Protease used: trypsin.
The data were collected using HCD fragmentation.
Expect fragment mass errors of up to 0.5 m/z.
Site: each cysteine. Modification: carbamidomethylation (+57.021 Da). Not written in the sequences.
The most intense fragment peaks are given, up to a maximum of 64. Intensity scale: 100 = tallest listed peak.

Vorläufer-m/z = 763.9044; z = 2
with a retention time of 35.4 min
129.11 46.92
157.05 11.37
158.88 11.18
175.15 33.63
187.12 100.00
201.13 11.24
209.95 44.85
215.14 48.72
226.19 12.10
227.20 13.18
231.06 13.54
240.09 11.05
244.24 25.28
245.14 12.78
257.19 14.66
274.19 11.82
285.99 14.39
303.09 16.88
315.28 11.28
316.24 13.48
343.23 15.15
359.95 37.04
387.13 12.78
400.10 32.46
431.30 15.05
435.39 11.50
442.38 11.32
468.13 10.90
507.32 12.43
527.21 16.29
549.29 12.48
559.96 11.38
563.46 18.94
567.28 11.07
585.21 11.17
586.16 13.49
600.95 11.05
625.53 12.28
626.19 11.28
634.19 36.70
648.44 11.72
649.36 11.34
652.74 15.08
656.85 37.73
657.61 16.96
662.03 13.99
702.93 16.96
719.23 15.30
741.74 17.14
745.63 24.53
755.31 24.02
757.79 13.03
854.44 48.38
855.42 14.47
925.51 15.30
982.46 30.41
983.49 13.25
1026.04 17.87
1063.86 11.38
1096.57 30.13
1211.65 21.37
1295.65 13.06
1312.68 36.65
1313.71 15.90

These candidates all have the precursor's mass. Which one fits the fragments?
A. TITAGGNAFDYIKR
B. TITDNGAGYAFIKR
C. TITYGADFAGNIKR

B, which is TITDNGAGYAFIKR. Looking at matched b and y ions, we get 9 for A, 15 for B and 7 for C.

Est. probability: 0.99
Explained peaks: y1-H2O (157.05), y1 (175.15), a2 (187.12), b2 (215.14), y2 (303.09), b3 (316.24), b4 (431.30), b5-H2O (527.21), y4 (563.46), b6-NH3 (585.21), y12^2 (656.85), y7 (854.44), y7 13C (855.42), y8 (925.51), y9 (982.46), y9 13C (983.49), y10 (1096.57), y11 (1211.65), y12-NH3 (1295.65), y12 (1312.68), y12 13C (1313.71)